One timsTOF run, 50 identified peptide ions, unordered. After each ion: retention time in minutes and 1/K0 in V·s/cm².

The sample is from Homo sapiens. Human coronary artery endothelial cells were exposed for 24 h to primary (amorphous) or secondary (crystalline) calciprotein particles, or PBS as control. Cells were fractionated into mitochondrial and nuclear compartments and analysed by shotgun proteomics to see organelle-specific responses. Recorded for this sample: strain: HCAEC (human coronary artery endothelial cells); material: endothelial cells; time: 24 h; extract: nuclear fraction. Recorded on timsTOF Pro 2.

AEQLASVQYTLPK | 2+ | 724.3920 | 28.8 min | 1.010
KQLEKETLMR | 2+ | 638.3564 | 8.9 min | 0.952
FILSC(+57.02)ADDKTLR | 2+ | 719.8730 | 23.3 min | 1.053
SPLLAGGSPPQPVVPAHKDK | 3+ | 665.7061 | 21.0 min | 0.895
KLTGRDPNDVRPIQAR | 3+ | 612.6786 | 10.0 min | 0.840
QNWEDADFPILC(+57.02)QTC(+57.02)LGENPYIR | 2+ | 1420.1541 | 49.5 min | 1.367
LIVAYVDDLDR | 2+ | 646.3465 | 36.6 min | 0.971
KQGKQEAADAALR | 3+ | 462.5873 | 7.5 min | 0.738
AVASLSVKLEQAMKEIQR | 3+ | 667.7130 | 37.3 min | 0.949
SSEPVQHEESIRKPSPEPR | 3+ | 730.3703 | 9.5 min | 0.897
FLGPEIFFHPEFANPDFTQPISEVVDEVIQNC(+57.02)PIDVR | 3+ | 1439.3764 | 54.4 min | 1.230
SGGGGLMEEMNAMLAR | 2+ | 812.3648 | 44.4 min | 1.042
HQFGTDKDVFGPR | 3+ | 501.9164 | 14.8 min | 0.804
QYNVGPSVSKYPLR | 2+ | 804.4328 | 20.5 min | 1.073
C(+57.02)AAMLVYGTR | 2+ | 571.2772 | 21.6 min | 0.877
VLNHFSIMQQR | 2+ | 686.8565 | 21.1 min | 0.982
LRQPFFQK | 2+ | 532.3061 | 15.6 min | 0.858
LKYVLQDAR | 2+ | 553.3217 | 14.7 min | 0.897
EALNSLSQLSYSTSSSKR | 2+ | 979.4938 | 23.8 min | 1.171
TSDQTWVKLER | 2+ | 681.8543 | 18.7 min | 0.962
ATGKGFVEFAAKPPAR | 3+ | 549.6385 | 17.8 min | 0.909
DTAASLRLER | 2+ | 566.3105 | 14.5 min | 0.905
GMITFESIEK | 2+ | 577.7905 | 31.3 min | 0.882
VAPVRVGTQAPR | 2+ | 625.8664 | 11.1 min | 0.978
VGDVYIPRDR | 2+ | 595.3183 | 14.9 min | 0.934
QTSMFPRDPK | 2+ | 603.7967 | 12.3 min | 0.927
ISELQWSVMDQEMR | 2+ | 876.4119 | 39.4 min | 1.068
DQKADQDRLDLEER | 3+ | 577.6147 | 12.8 min | 0.845
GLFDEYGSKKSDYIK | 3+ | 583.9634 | 23.3 min | 0.876
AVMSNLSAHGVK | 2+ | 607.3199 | 12.7 min | 0.953
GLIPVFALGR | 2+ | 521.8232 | 45.7 min | 0.848
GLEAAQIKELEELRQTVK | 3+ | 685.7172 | 33.9 min | 0.938
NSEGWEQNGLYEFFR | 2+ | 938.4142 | 45.6 min | 1.104
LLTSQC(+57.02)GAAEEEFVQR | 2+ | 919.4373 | 26.3 min | 1.097
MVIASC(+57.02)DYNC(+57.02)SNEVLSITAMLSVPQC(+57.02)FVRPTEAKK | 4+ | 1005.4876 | 50.8 min | 1.123
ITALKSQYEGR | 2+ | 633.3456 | 10.5 min | 0.966
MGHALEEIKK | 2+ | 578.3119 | 9.0 min | 0.910
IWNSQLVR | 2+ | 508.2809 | 21.5 min | 0.819
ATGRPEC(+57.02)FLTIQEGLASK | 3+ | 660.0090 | 30.9 min | 0.849
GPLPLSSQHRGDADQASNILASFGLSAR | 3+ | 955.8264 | 43.1 min | 1.031
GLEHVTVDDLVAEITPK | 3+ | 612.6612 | 44.8 min | 0.891
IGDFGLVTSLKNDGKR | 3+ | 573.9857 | 26.9 min | 0.853
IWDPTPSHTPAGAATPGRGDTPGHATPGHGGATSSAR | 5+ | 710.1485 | 15.5 min | 0.982
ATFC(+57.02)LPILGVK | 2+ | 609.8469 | 46.3 min | 0.907
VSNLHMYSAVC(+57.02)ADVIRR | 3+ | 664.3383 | 25.0 min | 0.925
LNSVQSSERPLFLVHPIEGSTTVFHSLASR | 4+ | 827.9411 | 41.0 min | 1.073
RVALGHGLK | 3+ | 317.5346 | 8.3 min | 0.675
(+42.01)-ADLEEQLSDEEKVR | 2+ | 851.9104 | 32.2 min | 1.103
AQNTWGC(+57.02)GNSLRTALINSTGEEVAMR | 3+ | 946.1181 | 36.6 min | 1.018
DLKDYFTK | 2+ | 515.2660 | 23.5 min | 0.854